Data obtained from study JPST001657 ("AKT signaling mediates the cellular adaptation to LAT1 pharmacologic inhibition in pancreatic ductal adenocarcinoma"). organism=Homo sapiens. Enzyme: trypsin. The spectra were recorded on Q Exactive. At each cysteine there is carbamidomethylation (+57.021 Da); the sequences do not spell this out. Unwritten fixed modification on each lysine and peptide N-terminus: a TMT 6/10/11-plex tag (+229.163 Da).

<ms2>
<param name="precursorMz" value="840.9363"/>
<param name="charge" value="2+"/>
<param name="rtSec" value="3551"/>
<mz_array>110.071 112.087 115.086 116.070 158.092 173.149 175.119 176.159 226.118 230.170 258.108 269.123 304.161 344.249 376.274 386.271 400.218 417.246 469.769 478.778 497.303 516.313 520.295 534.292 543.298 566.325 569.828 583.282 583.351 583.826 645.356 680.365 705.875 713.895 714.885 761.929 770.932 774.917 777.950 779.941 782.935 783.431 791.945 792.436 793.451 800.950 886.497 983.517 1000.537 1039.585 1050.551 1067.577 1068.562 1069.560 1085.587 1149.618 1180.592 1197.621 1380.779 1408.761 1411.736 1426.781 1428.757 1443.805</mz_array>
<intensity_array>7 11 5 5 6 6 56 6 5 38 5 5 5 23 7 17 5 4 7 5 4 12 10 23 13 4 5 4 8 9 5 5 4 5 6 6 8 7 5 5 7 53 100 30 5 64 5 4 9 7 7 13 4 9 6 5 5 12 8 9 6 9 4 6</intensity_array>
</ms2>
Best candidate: RQS(+79.97)NLQEVLER - confident
Modified residues: phosphorylation on S3
Molecular formula: C64[13C]4H119N21[15N]O25P
Theoretical neutral mass: 1679.8559 Da
Precursor mass error: +1.3 ppm
Intensity explained: 50%
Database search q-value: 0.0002
Protein match: Centriole and centriolar satellite protein OFD1 (OFD1, O75665)
Position in protein: 897-907
Observed mass: 1679.858 Da
Order not shown by the fragments: Q2-S3, L5-Q6
Peaks accounted for:
112.087: immonium R-NH3
158.092: y_1-NH3
175.119: y_1
230.170: tag ion
258.108: int QE
304.161: y_2
386.271: b_1
400.218: y_3-NH3
417.246: y_3
469.769: b_6-H3PO4 2+
497.303: b_2-NH3
516.313: y_4
534.292: b_7-H3PO4 2+
583.282: b_7 2+
583.351: b_3-H3PO4
583.826: b_8-H3PO4 2+
645.356: y_5
791.945: p-H3PO4 2+
886.497: y_7
983.517: y_8-NH3
1000.537: y_8
1067.577: b_7-H3PO4
1069.560: y_9-H3PO4
1197.621: y_10-H3PO4
1408.761: b_10-H3PO4